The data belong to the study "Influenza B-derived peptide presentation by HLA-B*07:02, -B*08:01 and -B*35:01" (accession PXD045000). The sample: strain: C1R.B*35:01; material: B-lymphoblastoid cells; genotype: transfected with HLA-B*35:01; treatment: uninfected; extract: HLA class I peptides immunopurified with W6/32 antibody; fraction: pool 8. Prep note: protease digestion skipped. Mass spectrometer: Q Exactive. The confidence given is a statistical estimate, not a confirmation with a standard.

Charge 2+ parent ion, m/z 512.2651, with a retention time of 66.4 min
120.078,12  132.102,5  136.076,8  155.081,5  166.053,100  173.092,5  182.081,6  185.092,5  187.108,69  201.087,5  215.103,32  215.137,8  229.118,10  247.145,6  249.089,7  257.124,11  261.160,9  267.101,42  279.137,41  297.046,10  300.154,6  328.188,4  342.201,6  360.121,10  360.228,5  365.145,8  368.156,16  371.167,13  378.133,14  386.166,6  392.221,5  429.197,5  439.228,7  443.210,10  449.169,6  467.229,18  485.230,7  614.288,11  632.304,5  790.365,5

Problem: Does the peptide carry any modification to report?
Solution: Yes, the peptide is modified: oxidation on M9.

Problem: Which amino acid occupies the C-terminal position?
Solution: The residue is methionine (M).

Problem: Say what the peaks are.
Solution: y1 +M(ox) (166.053) | y2 +L (279.137) | y3 +L (392.221) | b2 +EA (201.087) | b4 +GQ (386.166) | b5 +V (485.230) | b6 +F (632.304) | y2-CH4SO (215.137) | b4-H2O (368.156) | b5-H2O (467.229) | b6-H2O (614.288) | a2 (173.092) | internal VF (247.145) | internal AGQ (257.124) | internal FL (261.160) | internal VFL (360.228)

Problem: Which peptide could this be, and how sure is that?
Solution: {"EAGQVFLLM(ox)": "almost certain, 99%"}

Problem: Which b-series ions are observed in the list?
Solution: b2, b4, b5 and b6.

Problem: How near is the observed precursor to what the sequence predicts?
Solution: The error is +4.9 ppm relative to the theoretical m/z of 512.2626.